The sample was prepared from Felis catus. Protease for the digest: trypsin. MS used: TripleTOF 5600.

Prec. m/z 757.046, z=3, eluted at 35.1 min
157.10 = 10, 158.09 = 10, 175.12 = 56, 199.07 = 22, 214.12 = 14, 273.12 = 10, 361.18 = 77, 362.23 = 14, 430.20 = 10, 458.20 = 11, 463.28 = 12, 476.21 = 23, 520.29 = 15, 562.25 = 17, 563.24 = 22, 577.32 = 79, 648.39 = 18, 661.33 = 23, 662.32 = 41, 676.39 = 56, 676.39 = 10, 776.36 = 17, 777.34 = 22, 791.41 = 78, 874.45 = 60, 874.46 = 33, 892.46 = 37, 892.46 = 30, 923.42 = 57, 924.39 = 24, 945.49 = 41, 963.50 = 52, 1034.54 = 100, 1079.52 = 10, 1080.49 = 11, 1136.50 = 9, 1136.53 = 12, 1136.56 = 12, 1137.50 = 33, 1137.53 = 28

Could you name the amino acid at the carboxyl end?
Arginine, symbol R.

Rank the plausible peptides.
(itraq8)-GTGGVDTAAVGGVFDVSNADR
Est. probability: 0.99

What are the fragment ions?
1034.54	b9+
577.32	b4+
791.41	b6+
361.18	y3+
923.42	y8+
175.12	y1+
963.50	b8+
945.49	b8-H2O+
874.46	b7-H2O+
892.46	b7+
661.33	y6+
648.39	a5+
776.36	y7+
562.25	y5+
520.29	b3+
214.12	GGV internal
362.23	b1+
463.28	b2+
1136.53	y11+
458.20	y4-NH3+
273.12	y2-NH3+
1079.52	y10+
158.09	y1-NH3+
157.10	GV internal
676.39	b5+